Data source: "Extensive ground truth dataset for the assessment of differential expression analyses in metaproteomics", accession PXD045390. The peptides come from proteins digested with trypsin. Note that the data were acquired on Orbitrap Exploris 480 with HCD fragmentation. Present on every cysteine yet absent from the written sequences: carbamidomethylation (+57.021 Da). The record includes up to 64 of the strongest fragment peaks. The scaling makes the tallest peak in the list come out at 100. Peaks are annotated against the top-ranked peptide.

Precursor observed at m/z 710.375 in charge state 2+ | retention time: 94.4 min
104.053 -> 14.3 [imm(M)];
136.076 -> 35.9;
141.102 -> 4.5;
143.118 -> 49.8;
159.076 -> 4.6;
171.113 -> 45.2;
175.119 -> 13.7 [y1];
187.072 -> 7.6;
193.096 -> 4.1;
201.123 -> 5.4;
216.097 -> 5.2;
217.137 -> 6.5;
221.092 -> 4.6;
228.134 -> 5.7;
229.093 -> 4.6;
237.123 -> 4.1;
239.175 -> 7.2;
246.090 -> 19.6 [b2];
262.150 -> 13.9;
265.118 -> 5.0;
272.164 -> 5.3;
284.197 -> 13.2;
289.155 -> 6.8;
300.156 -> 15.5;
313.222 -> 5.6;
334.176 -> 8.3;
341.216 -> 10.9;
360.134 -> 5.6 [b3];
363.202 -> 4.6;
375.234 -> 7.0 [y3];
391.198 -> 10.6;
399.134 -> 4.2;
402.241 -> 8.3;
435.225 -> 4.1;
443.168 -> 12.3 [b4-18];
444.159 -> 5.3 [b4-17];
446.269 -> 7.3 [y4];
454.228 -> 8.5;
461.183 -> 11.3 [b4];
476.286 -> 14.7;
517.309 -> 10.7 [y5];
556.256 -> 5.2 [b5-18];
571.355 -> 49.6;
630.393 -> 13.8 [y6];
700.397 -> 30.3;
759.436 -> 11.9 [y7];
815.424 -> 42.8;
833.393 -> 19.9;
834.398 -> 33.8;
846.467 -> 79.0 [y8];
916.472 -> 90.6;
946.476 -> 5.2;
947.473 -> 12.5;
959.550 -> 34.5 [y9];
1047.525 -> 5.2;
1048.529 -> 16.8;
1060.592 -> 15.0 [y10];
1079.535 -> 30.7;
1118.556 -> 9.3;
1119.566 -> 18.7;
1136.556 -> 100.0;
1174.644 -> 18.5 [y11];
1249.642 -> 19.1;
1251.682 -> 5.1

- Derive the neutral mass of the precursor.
  1418.735 Da, where the mass equals 2 times (m/z − 1.00728).

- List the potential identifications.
  MNNTISELAASIR (90%)
Likely also present: GILGYTDEPLVSR (2+, m/z 710.38): b2 171.113, y2 262.150, b3 284.197, b4 341.216, y5 571.355, y6 700.397, y7 815.424, y8 916.472, y9 1079.535, y10 1136.556, y11 1249.642